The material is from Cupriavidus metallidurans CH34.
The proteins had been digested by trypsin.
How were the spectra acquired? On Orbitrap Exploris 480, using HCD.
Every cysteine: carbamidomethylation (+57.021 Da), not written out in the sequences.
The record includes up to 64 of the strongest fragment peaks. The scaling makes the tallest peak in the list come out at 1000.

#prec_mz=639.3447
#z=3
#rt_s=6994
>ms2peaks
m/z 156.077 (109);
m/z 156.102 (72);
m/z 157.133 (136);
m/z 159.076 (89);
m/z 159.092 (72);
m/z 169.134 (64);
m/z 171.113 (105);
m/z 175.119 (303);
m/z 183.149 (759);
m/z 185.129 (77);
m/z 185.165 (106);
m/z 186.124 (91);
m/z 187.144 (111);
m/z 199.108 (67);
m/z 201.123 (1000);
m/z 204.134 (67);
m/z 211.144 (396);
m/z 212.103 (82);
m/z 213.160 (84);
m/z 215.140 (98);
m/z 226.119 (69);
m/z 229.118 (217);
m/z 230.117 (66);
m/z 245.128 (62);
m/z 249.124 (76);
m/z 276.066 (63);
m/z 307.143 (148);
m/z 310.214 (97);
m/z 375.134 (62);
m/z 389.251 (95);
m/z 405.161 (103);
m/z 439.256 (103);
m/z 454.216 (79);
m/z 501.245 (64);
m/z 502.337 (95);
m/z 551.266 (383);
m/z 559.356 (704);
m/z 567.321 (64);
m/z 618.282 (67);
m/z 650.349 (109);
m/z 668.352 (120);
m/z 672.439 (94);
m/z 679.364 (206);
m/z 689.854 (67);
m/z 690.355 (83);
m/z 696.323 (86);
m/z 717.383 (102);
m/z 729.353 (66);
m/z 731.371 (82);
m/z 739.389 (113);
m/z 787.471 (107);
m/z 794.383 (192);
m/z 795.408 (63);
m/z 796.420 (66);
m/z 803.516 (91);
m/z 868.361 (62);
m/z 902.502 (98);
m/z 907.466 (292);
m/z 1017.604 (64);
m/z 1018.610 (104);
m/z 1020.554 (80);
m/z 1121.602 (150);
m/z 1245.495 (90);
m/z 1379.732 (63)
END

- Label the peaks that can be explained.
  * 201.123 = a2
* 229.118 = b2
* 307.143 = y2
* 310.214 = int. PIV
* 405.161 = int. PFC
* 439.256 = b4
* 454.216 = y3
* 551.266 = y4
* 679.364 = y5
* 689.854 = y11^2
* 690.355 = y11^2 iso1
* 739.389 = y12^2
* 794.383 = y6
* 907.466 = y7
* 1020.554 = y8
* 1121.602 = y9

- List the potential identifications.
  DIPIVEQTILDKPFCK 99%

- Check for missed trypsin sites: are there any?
  No site was missed.

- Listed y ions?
  y2, y3, y4, y5, y6, y7, y8, y9, y11 and y12.

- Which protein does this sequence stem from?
  Intracellular poly(3-hydroxybutyrate) depolymerase (phaZ1, Q1LPM3), residues 73 to 88.